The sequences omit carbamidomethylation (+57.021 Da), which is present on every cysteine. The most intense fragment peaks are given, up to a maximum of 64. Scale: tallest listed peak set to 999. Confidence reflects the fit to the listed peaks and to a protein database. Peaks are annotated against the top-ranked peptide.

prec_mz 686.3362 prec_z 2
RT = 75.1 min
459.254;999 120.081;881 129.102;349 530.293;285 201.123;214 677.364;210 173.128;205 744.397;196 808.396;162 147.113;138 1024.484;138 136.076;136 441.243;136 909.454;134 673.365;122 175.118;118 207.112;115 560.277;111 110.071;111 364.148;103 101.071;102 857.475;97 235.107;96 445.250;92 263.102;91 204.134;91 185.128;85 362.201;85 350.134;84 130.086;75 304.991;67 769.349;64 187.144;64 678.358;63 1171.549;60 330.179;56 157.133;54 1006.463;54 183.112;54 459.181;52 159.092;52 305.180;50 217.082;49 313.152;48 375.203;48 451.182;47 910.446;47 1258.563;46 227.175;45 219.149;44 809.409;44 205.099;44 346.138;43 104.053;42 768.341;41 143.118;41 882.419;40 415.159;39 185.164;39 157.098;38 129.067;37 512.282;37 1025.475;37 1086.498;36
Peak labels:
* 147.113 = y1
* 204.134 = y2
* 305.180 = y3
* 362.201 = y4
* 459.254 = y5
* 530.293 = y6
* 677.364 = y7
* 808.396 = y8
* 909.454 = y9
* 1024.484 = y10
* 1171.549 = y11
* 1258.563 = y12
* 201.123 = b2
* 129.102 = y1-H2O
* 130.086 = y1-NH3
* 441.243 = y5-H2O
* 512.282 = y6-H2O
* 1006.463 = y10-H2O
* 183.112 = b2-H2O
* 330.179 = b3-H2O
* 173.128 = a2
* 207.112 = internal SF-CO
* 217.082 = internal DT
* 235.107 = internal SF
* 263.102 = internal FD
* 313.152 = internal PGTG
* 346.138 = internal FDT-H2O
* 350.134 = internal SFD
* 364.148 = internal FDT
* 451.182 = internal SFDT
* 104.053 = M immonium
* 120.081 = F immonium
Candidates, best first:
1. LSFDTMFAPGTGK: 99%
Calculated mass: 1370.6540 Da
Precursor error: +2.8 ppm
Bond coverage: 12 of 12
Precursor neutral mass: 1370.658 Da

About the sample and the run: Enzyme used for proteolysis: trypsin. These are HCD spectra acquired on Q Exactive HF-X.